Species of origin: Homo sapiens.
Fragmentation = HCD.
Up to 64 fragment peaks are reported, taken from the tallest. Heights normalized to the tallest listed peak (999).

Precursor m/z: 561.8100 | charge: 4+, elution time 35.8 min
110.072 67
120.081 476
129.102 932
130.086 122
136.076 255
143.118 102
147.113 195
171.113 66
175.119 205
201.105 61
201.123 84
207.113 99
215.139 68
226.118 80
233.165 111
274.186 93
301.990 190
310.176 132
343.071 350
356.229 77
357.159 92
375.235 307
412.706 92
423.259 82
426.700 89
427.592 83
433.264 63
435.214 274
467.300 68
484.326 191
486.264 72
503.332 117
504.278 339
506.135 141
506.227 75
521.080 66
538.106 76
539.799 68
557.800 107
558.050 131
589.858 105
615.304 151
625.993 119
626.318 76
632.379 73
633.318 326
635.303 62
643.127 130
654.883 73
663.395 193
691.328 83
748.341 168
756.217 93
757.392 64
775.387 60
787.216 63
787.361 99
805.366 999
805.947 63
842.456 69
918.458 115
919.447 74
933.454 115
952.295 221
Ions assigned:
- y1 +R, 175.12
- y2 +V, 274.19
- y3 +T, 375.24
- y4 +E, 504.28
- y5 +E, 633.32
- y6 +D, 748.34
- y7 +G, 805.37
- y8 +L, 918.46
- y13++, 775.39
- b3 +KNL, 356.23
- b4 +K, 484.33
- b10++, 589.86
- b11++ +F, 663.40
- b14++ +LGD, 805.95
- y4-H2O, 486.26
- y5-H2O, 615.30
- y7-H2O, 787.36
- b2-NH3, 226.12
- b4-NH3, 467.30
- b11-NH3++, 654.88
- LG-CO internal, 143.12
- LG internal, 171.11
- TV internal, 201.12
- PMQ internal, 357.16
- Imm-F, 120.08
Sequence: KNLKPIKPMQFLGDEETVR isolated at M+1
ID confidence: fairly confident
Mods: none | Intensity explained: 47% | Bond coverage: 12 of 18 | Order taken from the database: K1-L3, P5-I6, K7-Q10